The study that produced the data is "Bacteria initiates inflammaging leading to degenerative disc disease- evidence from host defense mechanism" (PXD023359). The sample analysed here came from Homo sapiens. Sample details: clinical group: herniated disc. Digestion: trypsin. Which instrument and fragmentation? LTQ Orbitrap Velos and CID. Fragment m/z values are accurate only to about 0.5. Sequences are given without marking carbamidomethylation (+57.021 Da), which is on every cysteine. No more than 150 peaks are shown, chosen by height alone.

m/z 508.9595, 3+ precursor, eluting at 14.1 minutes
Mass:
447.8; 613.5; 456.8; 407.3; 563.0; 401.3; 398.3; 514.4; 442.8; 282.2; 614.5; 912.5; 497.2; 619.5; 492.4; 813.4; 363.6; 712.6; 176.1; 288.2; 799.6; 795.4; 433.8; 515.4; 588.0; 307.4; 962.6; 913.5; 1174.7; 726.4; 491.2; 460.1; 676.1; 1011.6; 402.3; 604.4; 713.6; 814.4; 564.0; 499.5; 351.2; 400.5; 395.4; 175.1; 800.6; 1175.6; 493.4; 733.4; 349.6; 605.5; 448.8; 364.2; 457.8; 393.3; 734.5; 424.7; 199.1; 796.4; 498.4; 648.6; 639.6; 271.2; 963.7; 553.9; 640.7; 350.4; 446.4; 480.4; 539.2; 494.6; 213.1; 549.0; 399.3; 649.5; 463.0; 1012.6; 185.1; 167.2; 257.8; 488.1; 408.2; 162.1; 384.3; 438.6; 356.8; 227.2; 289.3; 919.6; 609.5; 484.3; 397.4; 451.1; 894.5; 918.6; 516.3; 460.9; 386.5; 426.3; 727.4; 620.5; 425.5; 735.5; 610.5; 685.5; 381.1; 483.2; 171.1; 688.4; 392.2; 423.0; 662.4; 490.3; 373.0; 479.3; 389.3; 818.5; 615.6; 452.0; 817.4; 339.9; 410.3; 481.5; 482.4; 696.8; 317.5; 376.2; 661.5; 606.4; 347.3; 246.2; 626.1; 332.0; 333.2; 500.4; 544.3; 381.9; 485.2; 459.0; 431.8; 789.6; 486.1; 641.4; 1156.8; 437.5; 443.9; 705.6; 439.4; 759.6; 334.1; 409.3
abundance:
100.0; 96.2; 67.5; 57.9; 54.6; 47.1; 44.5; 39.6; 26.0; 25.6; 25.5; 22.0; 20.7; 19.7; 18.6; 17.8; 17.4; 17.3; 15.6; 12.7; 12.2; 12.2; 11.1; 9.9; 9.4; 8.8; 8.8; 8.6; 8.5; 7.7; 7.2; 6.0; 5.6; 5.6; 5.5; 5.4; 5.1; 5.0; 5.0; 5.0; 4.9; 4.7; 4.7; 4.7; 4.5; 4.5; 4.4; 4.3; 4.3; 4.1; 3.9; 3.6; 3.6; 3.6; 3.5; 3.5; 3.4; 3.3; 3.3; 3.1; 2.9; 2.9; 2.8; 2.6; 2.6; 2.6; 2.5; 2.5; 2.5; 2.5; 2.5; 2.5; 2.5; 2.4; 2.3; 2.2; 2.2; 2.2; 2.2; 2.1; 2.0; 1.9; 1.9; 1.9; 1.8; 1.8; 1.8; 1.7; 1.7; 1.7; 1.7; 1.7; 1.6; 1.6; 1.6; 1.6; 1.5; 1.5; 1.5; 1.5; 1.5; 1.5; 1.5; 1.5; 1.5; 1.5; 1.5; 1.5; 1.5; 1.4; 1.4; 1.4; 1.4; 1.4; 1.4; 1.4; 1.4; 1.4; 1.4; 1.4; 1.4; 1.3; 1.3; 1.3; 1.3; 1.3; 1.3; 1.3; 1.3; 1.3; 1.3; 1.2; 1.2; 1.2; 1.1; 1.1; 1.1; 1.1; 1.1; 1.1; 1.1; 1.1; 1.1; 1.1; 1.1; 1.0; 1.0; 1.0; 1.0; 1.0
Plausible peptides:
1) Q[+0.9840]VN[+0.9840]GLVLSVVLPER, probability 0.90
Calculated monoisotopic mass: 1523.8559 Da | Matched intensity: 61% | Protein: Adhesion G protein-coupled receptor F4 (ADGRF4, Q8IZF3) | Species: Homo sapiens | Measured neutral mass: 1523.857 Da | Order not fixed by the main ion series: Q1-L7, P12-E13
Interpreted peaks: 175.1 y1; 307.4 y5^2 or b6^2; 363.6 b7^2; 398.3 b8-H2O^2; 400.5 y7^2; 401.3 y3; 402.3 y3+i; 407.3 b8^2; 447.8 b9-H2O^2 or y8-H2O^2; 456.8 y8^2 or b9^2; 514.4 y4; 515.4 y4+i; 563.0 y10^2 or b11^2; 613.5 y5; 614.5 y5+i; 676.1 b13^2; 712.6 y6; 713.6 y6+i; 726.4 b7; 727.4 b7+i; 799.6 y7; 800.6 y7+i; 813.4 b8; 814.4 b8+i; 912.5 b9 or y8